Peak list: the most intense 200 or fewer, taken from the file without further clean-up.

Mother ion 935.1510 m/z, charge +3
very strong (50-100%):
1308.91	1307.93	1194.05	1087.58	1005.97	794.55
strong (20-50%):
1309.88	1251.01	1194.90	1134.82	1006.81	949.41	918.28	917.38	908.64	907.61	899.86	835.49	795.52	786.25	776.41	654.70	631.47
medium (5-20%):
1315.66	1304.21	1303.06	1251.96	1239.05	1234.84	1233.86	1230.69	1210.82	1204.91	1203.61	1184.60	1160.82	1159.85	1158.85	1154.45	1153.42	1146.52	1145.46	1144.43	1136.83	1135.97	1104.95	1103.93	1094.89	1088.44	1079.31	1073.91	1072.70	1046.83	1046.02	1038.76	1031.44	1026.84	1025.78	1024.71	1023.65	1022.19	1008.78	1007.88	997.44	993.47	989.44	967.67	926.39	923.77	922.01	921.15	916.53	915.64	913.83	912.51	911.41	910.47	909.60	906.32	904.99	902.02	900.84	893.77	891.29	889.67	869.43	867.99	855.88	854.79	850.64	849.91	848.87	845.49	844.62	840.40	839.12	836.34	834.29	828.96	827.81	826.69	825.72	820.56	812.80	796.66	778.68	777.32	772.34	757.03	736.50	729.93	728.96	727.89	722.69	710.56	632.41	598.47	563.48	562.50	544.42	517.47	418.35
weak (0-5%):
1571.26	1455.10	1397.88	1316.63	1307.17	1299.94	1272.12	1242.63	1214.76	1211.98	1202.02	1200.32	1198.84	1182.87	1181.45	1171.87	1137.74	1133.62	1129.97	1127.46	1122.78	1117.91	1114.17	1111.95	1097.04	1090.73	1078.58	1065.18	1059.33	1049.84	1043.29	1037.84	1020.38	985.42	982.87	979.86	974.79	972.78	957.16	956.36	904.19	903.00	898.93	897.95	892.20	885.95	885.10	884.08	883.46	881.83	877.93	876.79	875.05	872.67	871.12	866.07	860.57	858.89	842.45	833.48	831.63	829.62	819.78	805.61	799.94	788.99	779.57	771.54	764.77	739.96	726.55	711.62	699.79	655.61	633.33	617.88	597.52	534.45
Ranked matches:
* AQEAVVN[Deamidated]GRPFSEALVQVLYNVNER - leaning
Measured neutral mass: 2802.431 Da
Peak assignments: 418.35 [y3]; 517.47 [y4]; 598.47 [b6]; 631.47 [y5]; 632.41 [y5 13C]; 786.25 [b15++]; 794.55 [y6]; 795.52 [y6 13C]; 835.49 [b16++]; 891.29 [y15++]; 899.86 [b17++]; 907.61 [y7]; 949.41 [b18++]; 1005.97 [b19++]; 1023.65 [b10]; 1103.93 [y19++]; 1134.82 [y9]; 1135.97 [y9 13C]; 1144.43 [b21++ or y20-H2O++]; 1153.42 [y20++]; 1194.05 [b22++]; 1233.86 [y10]; 1234.84 [y10 13C]; 1251.01 [b23++]; 1303.06 [y23++]

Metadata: Sampled organism(s): Selaginella moellendorffii. Sample details: run type: fraction series; material: green tissue; extract: native protein extract, size exclusion chromatography; fraction: SEC fraction 05. The digest was prepared with trypsin. Tandem mass spectra were obtained on Orbitrap Fusion Lumos. The fragment scans are low resolution (about ±0.5 m/z).